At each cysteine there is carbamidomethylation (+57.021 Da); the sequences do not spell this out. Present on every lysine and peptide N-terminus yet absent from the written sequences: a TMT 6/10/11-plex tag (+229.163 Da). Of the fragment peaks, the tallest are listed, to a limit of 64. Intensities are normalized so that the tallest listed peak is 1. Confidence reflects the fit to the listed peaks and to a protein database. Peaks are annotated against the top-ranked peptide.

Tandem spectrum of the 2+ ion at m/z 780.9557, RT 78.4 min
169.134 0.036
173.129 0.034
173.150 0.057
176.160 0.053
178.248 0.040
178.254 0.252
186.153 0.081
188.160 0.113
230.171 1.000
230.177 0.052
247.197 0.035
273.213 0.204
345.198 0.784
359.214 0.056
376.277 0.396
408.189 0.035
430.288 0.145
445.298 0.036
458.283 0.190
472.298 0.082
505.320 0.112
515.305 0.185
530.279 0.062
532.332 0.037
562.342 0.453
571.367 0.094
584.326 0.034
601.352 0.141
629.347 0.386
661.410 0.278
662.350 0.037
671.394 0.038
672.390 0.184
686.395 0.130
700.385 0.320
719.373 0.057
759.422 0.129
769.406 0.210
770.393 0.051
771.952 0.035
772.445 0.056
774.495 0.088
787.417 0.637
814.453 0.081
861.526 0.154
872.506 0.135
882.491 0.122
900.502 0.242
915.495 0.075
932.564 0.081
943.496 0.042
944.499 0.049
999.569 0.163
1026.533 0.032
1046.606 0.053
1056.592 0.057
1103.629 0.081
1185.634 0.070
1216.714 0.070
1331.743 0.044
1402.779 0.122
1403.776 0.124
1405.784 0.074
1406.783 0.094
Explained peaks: y1 +K at 376.277 | y2 +E at 505.320 | y3 +G at 562.342 | y4 +V at 661.410 | y5 +I at 774.495 | y6 +S at 861.526 | y7 +A at 932.564 | y8 +N at 1046.606 | y9 +G at 1103.629 | y10 +L at 1216.714 | b1 +D at 345.198 | b2 +L at 458.283 | b3 +G at 515.305 | b4 +N at 629.347 | b5 +A at 700.385 | b6 +S at 787.417 | b7 +I at 900.502 | b8 +V at 999.569 | b9 +G at 1056.592 | b10 +E at 1185.634 | b6-H2O at 769.406 | b6-NH3 at 770.393 | b7-H2O at 882.491 | a2 at 430.288 | a4 at 601.352 | a5 at 672.390 | a6 at 759.422 | a7 at 872.506 | parent-H2O(2+) at 771.952 | parent-NH3(2+) at 772.445 | whole tag at 230.171
Suggested sequence: DLGNASIVGEK
Assignment confidence: confident, 99%
Monoisotopic mass: 1559.8925 Da; Intensity explained: 75%; Cleavages seen: 10 of 10; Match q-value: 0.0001; Source protein: ATP-dependent helicase/nuclease subunit A (addA, B8FXD7); Residues: 862-872; Stretches of unproven order: none

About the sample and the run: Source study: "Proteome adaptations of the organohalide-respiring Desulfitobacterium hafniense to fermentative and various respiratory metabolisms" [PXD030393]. Source species: Desulfitobacterium hafniense DCB-2. Experimental condition: strain: DCB-2; material: cells; extract: OFF-Gel peptide fraction; fraction: 01. Peptides were produced with trypsin as the protease. Acquisition: HCD on Orbitrap Fusion Lumos.